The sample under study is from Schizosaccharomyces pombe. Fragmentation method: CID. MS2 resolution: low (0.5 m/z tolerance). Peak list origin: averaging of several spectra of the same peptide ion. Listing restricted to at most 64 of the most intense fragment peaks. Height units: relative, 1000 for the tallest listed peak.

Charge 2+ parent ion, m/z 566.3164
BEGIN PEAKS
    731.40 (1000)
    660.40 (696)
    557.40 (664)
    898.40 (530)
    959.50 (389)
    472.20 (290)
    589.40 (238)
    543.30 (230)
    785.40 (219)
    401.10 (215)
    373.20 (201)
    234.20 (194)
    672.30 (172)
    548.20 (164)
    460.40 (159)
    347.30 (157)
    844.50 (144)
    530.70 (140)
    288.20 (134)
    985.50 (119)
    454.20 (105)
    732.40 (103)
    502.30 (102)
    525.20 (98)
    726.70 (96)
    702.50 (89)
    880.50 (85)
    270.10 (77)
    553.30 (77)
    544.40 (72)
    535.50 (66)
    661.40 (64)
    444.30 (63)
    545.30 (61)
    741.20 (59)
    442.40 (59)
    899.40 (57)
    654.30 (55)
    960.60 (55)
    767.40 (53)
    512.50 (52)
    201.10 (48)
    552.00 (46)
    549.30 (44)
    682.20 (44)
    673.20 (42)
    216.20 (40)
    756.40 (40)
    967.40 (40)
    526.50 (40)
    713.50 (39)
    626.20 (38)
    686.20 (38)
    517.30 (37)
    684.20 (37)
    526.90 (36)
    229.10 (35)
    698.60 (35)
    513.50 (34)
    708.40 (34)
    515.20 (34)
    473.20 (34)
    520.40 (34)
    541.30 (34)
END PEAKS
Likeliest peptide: ATDIAAELISK
Confidence in the match: secure, 99%
PTMs: none
Elemental formula: C49H86N12O18
Bonds covered: 10 of 10
Protein: Probable pyruvate decarboxylase Pdc101 (pdc101, Q92345)
Residues: 204-214
Organism: Schizosaccharomyces pombe
Order not shown by the fragments: none
Ion assignments: y2-H2O 216.20; y2 234.20; b3-H2O 270.10; b3 288.20; y3 347.30; a4 373.20; b4 401.10; b5-H2O 454.20; y4 460.40; b5 472.20; b5 13C 473.20; b6-H2O 525.20; y10++ 530.70; b6 543.30; b6 13C 544.40; parent-H2O++ 557.40; y5 589.40; b7-H2O 654.30; y6 660.40; y6 13C 661.40; b7 672.30; b7 13C 673.20; y7-H2O 713.50; y7 731.40; y7 13C 732.40; b8-H2O 767.40; b8 785.40; y8 844.50; b9-H2O 880.50; b9 898.40; b9 13C 899.40; y9 959.50; y9 13C 960.60; b10 985.50